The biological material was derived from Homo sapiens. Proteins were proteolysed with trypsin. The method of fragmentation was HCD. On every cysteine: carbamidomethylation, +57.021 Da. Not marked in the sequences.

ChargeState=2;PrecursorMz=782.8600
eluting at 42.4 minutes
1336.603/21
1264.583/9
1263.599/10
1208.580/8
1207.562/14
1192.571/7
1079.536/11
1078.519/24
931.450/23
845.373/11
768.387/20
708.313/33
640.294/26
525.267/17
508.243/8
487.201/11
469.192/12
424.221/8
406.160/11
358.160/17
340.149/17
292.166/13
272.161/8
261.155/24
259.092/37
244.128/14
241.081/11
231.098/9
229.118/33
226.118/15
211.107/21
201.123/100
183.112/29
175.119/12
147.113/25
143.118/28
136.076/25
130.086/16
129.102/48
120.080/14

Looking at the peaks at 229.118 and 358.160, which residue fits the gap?
Gap 129.042: glutamine (Q) with deamidation, residue mass 129.043.

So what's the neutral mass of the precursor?
M = (m/z − 1.00728) × 2 = 1563.705 Da.

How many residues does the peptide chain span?
Residues: 12.

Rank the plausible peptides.
EVQ[Deamidated]EFYKDTYNK (confident)

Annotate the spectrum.
- y1, 147.113
- y2, 261.155
- y3, 424.221
- y4, 525.267
- y5, 640.294
- y6, 768.387
- y7, 931.450
- y8, 1078.519
- y9, 1207.562
- y10, 1336.603
- b2, 229.118
- b3, 358.160
- b4, 487.201
- y1-H2O, 129.102
- y1-NH3, 130.086
- y2-NH3, 244.128
- y4-NH3, 508.243
- b2-H2O, 211.107
- b3-H2O, 340.149
- b4-H2O, 469.192
- a2, 201.123
- internal Q[Deamidated]E-CO, 231.098
- internal Q[Deamidated]E-H2O, 241.081
- internal Q[Deamidated]E, 259.092
- internal YK, 292.166
- internal Q[Deamidated]EF, 406.160
- F immonium, 120.080
- Y immonium, 136.076

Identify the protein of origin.
CD9 antigen (CD9, P21926), residues 120 to 131.

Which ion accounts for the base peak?
At m/z 201.123 the ion is a2, which denotes the first 2 residues (EV), charge 1+, minus CO.

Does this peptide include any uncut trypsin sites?
No cut occurred after K7, so the count is 1.

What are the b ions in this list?
b2, b3 and b4.